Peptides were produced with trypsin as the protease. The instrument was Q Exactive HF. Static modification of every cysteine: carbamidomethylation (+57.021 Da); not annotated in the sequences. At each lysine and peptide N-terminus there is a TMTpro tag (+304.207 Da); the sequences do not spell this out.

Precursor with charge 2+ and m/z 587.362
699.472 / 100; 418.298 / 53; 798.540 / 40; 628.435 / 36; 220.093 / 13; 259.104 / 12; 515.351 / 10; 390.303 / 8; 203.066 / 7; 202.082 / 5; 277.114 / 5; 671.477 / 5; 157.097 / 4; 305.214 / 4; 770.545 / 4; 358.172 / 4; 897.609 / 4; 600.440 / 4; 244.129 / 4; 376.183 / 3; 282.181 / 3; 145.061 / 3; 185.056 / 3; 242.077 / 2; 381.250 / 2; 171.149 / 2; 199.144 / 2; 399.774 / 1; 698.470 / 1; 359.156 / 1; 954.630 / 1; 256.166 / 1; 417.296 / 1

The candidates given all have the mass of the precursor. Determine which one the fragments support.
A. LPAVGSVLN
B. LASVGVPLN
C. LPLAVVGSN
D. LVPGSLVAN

Option C, LPLAVVGSN. b and y ion matches: 2 for A, 1 for B, 10 for C and 1 for D.

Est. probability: 99%
Identified fragments: 220.093 y2; 277.114 y3; 376.183 y4; 418.298 b1; 515.351 b2; 628.435 b3; 699.472 b4; 798.540 b5; 897.609 b6; 954.630 b7; 202.082 y2-H2O; 203.066 y2-NH3; 259.104 y3-H2O; 358.172 y4-H2O; 359.156 y4-NH3; 390.303 a1; 600.440 a3; 671.477 a4; 770.545 a5; 145.061 int GS; 157.097 int VG; 171.149 int VV-CO; 199.144 int VV; 244.129 int VGS; 256.166 int VVG; 282.181 int PLA; 381.250 int PLAV; 305.214 whole tag